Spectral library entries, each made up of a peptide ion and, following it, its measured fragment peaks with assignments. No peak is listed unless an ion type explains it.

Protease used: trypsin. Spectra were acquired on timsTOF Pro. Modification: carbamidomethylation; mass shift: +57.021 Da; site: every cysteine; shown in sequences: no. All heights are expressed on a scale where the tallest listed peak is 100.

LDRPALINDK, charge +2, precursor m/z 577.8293
244.131|3.3 "y2-18"
245.115|1.8 "y2-17"
262.142|11.4 "y2"
358.175|1.7 "y3-18"
359.158|8.3 "y3-17"
368.194|3.2 "b3-17"
376.184|18.2 "y3"
385.220|15.2 "b3"
438.281|1.6 "internal RPAL"
489.264|9.0 "y4"
521.287|1.6 "y9^2"
525.313|6.9 "a5"
536.279|8.0 "b5-17"
553.308|15.1 "b5"
585.323|1.4 "y5-17"
602.349|3.9 "y5"
638.398|23.5 "a6"
649.366|3.1 "b6-17"
666.391|54.8 "b6"
751.481|27.7 "a7"
753.413|1.4 "y7-17"
770.436|7.0 "y7"
779.476|29.0 "b7"
865.524|4.8 "a8"
893.520|15.4 "b8"
909.516|3.5 "y8-17"
926.542|12.9 "y8"
991.519|2.7 "b9-17"
1008.544|18.6 "b9"
1154.650|100.0 "parent"
Chance of being right: 0.99